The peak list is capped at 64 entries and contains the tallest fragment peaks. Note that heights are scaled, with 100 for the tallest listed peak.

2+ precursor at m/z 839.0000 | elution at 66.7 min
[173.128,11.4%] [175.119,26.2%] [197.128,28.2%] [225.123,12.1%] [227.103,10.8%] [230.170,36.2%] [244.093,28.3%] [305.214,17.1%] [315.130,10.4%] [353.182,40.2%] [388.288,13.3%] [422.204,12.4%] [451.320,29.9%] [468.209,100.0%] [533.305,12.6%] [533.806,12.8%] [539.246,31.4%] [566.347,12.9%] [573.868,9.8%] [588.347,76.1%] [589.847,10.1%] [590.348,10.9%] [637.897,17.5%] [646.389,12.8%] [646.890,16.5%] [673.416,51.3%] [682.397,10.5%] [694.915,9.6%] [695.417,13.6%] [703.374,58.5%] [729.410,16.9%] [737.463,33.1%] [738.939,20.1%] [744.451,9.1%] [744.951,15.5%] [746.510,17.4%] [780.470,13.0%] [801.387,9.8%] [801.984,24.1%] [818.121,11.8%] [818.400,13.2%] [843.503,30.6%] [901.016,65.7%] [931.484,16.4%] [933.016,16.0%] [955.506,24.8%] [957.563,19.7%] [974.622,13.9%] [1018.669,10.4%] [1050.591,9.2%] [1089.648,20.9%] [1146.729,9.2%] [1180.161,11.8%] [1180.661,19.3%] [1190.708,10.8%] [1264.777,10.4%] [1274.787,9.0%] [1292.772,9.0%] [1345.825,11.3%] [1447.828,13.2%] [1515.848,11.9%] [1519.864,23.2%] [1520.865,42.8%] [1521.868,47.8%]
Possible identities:
* SILK[+304.2071]IDDVVNTR - confident, 99%
Error: +3.6 ppm; Bonds covered: 7 of 11; Protein: T-complex protein 1 subunit delta (Cct4, P80315); Residues: 528-539; Organism: Mus musculus
Interpreted peaks: y5 588.347; y6 703.374; y1 175.119; b7 1089.648; y10^2 738.939; b4 746.510; intact tag 305.214; y8 931.484; b6 974.622; y7 818.400; a2 173.128; y9^2 682.397

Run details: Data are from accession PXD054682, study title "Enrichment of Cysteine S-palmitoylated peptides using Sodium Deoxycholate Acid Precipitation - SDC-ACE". The study's record names Acyrthosiphon pisum and Mus musculus. Protein cleavage by trypsin. Spectra were acquired by HCD fragmentation.